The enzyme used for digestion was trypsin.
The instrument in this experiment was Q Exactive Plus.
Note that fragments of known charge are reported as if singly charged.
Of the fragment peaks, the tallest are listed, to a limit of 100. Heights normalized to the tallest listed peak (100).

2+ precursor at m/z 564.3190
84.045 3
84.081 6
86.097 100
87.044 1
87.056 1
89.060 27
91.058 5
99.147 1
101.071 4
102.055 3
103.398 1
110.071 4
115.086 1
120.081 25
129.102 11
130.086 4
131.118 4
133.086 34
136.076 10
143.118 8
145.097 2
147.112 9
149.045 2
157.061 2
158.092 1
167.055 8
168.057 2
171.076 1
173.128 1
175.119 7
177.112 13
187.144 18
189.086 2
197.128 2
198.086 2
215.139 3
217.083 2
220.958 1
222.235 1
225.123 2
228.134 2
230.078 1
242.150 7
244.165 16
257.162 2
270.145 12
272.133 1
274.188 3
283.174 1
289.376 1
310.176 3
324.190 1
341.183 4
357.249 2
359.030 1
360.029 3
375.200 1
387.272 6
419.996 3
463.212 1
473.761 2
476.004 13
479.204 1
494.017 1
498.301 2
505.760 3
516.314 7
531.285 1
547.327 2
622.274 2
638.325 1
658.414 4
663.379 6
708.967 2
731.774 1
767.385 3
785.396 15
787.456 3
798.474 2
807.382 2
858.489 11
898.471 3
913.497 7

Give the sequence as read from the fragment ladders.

The 2+ precursor ion, m/z 564.3190, has neutral mass 1126.623 Da.

y ions: C-terminus first, starting mass water plus a proton (19.018):
y1 147.112: +128.094 = K
y2 244.165: +97.053 = P
y3 357.249: +113.084 = L/I
y 658.414: +301.165 = a gap that this step does not resolve
y 787.456: +129.042 = E
y 858.489: +71.033 = A
Gap between the last y ion and the whole peptide (MH+): 269.14 = a gap that this step does not resolve

b-ion series, N-terminus onward, starting at 1.007 (a proton):
b1 157.061: +156.054 = Q with the terminal +27.99
b2 270.145: +113.084 = L/I
b3 341.183: +71.038 = A

From these steps alone: (fo)-QLAE[301.165]LPK. Leu and Ile weigh the same, so both are written L.

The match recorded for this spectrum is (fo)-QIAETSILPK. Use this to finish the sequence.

- TSI: calculated 301.164, observed 301.165
Peptide mass: 1126.623 Da (calculated).

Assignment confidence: 0.90
Matched peaks:
ion	m/z
immonium L/I	86.097
y2+	244.165
b2+	270.145
y1-H2O+	129.102
y8+	858.489
y1+	147.112
a2+	242.150
immonium K-NH3	84.081
y1-NH3+	130.086
immonium Q	101.071
y6+	658.414
b3+	341.183
y7+	787.456
immonium E-H2O	84.045
immonium E	102.055
y3+	357.249
b1+	157.061